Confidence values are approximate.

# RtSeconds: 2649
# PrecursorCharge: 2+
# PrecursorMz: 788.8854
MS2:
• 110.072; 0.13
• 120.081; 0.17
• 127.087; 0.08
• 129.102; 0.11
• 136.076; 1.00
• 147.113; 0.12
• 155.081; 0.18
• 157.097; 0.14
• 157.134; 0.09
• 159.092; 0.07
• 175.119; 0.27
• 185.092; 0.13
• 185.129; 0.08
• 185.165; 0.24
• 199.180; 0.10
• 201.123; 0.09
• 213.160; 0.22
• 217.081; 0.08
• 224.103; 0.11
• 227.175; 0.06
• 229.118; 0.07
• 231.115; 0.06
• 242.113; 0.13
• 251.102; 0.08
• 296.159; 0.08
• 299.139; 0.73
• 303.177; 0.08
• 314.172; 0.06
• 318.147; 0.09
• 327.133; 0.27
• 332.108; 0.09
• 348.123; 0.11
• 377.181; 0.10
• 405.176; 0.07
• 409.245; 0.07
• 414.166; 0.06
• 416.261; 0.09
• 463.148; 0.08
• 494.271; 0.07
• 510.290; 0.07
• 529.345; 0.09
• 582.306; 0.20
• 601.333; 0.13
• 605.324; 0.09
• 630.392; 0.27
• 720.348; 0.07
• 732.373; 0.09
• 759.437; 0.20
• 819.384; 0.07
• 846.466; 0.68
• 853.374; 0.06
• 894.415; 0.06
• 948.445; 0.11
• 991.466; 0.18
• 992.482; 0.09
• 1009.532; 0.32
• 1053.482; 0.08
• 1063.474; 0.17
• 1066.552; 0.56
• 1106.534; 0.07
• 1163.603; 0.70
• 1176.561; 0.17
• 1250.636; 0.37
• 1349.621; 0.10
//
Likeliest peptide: YYSPGYSETLLQR, 99%
From protein: Sperm associated antigen 6 (SPAG6, A0AC11CK46)
Precursor neutral mass: 1575.756 Da
Ions assigned: {"y1": 175.119, "y2": 303.177, "y3": 416.261, "y4": 529.345, "y5": 630.392, "y6": 759.437, "y7": 846.466, "y8": 1009.532, "y9": 1066.552, "y10": 1163.603, "y10 2+": 582.306, "y11": 1250.636, "b2": 327.133, "b3": 414.166, "a2": 299.139, "int. PG-CO": 127.087, "int. PG": 155.081, "int. SP-CO": 157.097, "int. SP": 185.092, "int. LL-CO": 199.180, "int. SE": 217.081, "int. SPG-H2O": 224.103, "int. LL": 227.175, "int. SPG": 242.113, "int. YS": 251.102, "int. PGY": 318.147, "int. YSPG": 405.176, "Y immonium": 136.076}

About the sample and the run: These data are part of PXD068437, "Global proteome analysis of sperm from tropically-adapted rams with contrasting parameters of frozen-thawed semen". Sample: Ovis aries. The protease here was trypsin. MS instrument: Q Exactive Plus.